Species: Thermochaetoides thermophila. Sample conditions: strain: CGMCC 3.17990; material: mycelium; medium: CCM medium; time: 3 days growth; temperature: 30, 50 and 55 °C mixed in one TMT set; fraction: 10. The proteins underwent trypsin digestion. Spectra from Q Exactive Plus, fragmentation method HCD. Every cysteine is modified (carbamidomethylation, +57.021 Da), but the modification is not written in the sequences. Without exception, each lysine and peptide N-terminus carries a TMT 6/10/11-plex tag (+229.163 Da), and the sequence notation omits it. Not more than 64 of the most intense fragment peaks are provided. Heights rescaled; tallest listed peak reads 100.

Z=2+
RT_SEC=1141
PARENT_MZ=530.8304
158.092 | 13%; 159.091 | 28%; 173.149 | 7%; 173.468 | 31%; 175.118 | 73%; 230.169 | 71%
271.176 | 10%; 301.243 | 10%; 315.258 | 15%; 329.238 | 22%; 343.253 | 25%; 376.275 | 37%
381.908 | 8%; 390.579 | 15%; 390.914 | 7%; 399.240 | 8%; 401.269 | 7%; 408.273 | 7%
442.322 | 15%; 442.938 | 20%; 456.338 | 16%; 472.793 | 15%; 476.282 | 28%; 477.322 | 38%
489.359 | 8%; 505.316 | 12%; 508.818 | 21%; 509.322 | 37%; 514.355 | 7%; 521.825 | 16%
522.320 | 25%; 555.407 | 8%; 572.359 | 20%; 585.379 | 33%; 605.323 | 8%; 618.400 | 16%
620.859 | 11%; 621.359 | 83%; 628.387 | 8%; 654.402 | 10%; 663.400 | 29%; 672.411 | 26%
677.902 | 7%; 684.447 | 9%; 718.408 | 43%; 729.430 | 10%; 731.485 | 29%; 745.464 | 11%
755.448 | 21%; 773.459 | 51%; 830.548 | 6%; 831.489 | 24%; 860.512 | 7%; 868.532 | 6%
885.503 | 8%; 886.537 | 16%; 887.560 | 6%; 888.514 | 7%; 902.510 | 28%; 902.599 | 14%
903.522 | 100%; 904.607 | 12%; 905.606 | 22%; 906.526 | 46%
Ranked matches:
#1 IIESTLR, probability 0.99
Modifications: only the fixed ones | Formula: C44[13C]4H86N11[15N]O14 | Calculated monoisotopic mass: 1059.6491 Da | Cleavages seen: 6 of 6 | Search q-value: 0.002 | Protein match: homocitrate synthase (CTHT_0044760, G0S969) | Species: Chaetomium thermophilum | Neutral mass: 1059.646 Da
Fragment assignments:
175.12: y(1)
230.17: cleaved tag
773.46: b(5)
718.41: y(6)
585.38: b(3)
476.28: y(4)
672.41: b(4)
343.25: b(1)
522.32: parent-NH3 2+
755.45: b(5)-H2O
521.83: parent-H2O 2+
456.34: b(2)
886.54: b(6)
315.26: a(1)
158.09: y(1)-NH3
745.46: a(5)
654.40: b(4)-H2O
271.18: y(2)-NH3
605.32: y(5)
868.53: b(6)-H2O